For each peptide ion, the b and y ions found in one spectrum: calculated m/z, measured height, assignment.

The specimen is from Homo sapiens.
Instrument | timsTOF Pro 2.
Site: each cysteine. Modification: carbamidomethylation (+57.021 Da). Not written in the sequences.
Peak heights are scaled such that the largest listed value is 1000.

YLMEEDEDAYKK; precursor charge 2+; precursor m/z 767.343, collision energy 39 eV
277.155 639 = b2
408.195 576 = b3
438.271 688 = y3
509.308 1000 = y4
624.335 694 = y5
753.378 410 = y6
781.307 347 = b6
868.405 375 = y7
997.447 368 = y8
1126.490 333 = y9
1257.530 472 = y10
1259.477 438 = b10
1370.614 62 = y11

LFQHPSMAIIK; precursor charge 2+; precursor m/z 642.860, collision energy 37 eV
260.197 289 = y2
261.160 547 = b2
389.218 348 = b3
444.318 157 = y4
526.277 502 = b4
575.359 345 = y5
623.330 77 = b5
662.391 275 = y6
710.362 192 = b6
759.443 1000 = y7
841.403 125 = b7
896.502 223 = y8
912.440 547 = b8
1024.561 171 = y9
1025.524 516 = b9
1138.608 282 = b10
1171.629 303 = y10

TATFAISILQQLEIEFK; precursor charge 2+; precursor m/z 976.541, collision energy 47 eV
605.329 914 = b6
692.361 1000 = b7
778.435 817 = y6
918.529 570 = b9
1034.552 484 = y8
1147.636 441 = y9
1347.752 645 = y11
1460.836 365 = y12

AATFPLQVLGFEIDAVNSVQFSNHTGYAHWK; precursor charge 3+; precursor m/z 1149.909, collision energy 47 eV
391.198 732 = b4
470.251 80 = y3
601.334 571 = b6
729.393 768 = b7
828.461 786 = b8
862.421 437 = y7
937.950 295 = y16^2
941.545 428 = b9
998.567 660 = b10
1087.524 964 = y19^2
1152.046 80 = y20^2
1225.580 428 = y21^2
1254.091 1000 = y22^2
1310.633 446 = y23^2
1360.167 518 = y24^2
1424.196 464 = y25^2
1529.265 384 = y27^2

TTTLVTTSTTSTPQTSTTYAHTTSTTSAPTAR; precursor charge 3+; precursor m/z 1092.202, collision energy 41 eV
417.234 392 = b4
516.303 327 = b5
602.326 427 = y6
617.350 502 = b6
651.326 653 = y13^2
718.398 327 = b7
783.381 392 = y15^2
805.430 256 = b8
891.453 296 = y9
1007.526 427 = b10
1040.501 392 = y20^2
1091.025 427 = y21^2
1091.529 397 = b21^2
1093.548 372 = y11
1094.558 161 = b11
1134.541 367 = y22^2
1185.064 457 = y23^2
1195.605 307 = b12
1235.588 673 = y24^2
1236.093 392 = b24^2
1279.104 121 = y25^2
1329.628 1000 = y26^2
1380.152 488 = y27^2
1380.656 427 = b27^2
1429.686 347 = y28^2
1536.752 45 = y30^2

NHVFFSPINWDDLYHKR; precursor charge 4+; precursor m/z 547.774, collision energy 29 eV
351.178 845 = b3
473.741 526 = y7^2
498.246 742 = b4
566.780 552 = y8^2
603.336 335 = y4
623.802 938 = y9^2
645.314 943 = b5
680.344 345 = y10^2
716.420 170 = y5
728.870 1000 = y11^2
732.346 562 = b6
942.483 381 = b8
946.474 464 = y7
1132.553 376 = y8
1246.596 330 = y9

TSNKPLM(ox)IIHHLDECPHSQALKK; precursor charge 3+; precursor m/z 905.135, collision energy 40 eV
431.225 627 = b4
587.388 352 = y5
701.387 435 = b12^2
758.901 538 = b13^2
781.891 565 = y13^2
850.420 503 = y14^2
901.481 648 = b8
903.437 365 = b15^2
906.962 1000 = y15^2
908.531 338 = y8
963.504 793 = y16^2
1142.090 400 = y19^2
1151.624 483 = b10
1197.604 69 = y10
1220.099 510 = b21^2